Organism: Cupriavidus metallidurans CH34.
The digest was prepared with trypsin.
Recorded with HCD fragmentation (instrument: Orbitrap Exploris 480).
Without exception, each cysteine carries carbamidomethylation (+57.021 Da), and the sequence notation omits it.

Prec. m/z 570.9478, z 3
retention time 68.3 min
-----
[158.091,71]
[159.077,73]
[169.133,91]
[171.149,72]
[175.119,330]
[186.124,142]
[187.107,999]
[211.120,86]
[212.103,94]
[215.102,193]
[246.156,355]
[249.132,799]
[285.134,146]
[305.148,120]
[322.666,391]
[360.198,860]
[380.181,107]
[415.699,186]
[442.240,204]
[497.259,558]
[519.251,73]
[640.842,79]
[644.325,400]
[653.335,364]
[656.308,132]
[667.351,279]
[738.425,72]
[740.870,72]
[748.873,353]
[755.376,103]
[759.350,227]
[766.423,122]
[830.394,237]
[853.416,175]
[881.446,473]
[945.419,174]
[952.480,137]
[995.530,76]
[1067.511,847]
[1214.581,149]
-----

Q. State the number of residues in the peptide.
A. It has 15 residues.

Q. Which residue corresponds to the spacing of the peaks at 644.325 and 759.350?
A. That is a gap of 115.025, so it matches aspartate (D) (residue mass 115.027).

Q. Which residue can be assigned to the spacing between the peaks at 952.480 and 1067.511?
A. Observed difference: 115.031. Matching residue: aspartate (D). Residue mass: 115.027.

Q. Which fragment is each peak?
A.
175.119 y1
360.198 y3
497.259 y4
249.132 y4(2+)
644.325 y5
322.666 y5(2+)
759.350 y6
380.181 y6(2+)
830.394 y7
415.699 y7(2+)
945.419 y8
748.873 y13(2+)
215.102 b2
442.240 b4
653.335 b6
766.423 b7
881.446 b8
952.480 b9
1067.511 b10
1214.581 b11
158.091 y1-NH3
187.107 a2
738.425 a7
212.103 internal PN
285.134 internal FH

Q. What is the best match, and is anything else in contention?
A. DVARPNLDADFHGQR, 99%

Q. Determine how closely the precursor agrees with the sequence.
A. Since the calculated m/z is 570.9484, the error works out to -1.1 ppm.

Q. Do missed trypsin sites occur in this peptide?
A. Zero missed sites.

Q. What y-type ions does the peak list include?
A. y1, y3, y4, y5, y6, y7, y8 and y13.